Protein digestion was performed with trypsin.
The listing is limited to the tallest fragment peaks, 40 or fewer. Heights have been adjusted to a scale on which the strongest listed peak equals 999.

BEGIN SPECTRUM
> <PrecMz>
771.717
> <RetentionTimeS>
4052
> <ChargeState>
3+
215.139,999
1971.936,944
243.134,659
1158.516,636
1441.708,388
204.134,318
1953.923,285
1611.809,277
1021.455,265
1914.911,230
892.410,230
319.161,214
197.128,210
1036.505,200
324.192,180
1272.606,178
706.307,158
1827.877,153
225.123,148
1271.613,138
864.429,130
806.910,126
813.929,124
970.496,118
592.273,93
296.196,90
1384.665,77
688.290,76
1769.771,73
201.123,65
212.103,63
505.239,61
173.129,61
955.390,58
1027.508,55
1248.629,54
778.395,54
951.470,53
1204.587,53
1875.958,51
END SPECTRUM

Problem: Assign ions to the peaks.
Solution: y(2) = 204.134 | y(3) = 319.161 | y(4) = 505.239 | y(5) = 592.273 | y(6) = 706.307 | y(8) = 892.410 | y(9) = 1021.455 | y(10) = 1158.516 | y(11) = 1271.613 | y(12) = 1384.665 | y(13) = 1441.708 | y(15) = 1611.809 | y(17) = 1827.877 | y(18) = 1914.911 | y(19) = 1971.936 | b(2) = 243.134 | y(19)-H2O = 1953.923 | y(20)-NH3^2 = 1027.508 | b(2)-H2O = 225.123 | b(3)-H2O = 324.192 | a(2) = 215.139 | y(11) 13C = 1272.606

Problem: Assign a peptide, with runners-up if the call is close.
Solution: ELVGSTDGLGLIHESVNSWDGK
How sure: very strong, 99%

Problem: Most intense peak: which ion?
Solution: m/z 215.139 is assigned as a(2), that is, the first 2 residues (EL), charge 1+, minus CO.

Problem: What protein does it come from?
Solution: Glycoside hydrolase family 125 protein (SMACR_07631, A0A8S8ZT88), residues 505 to 526.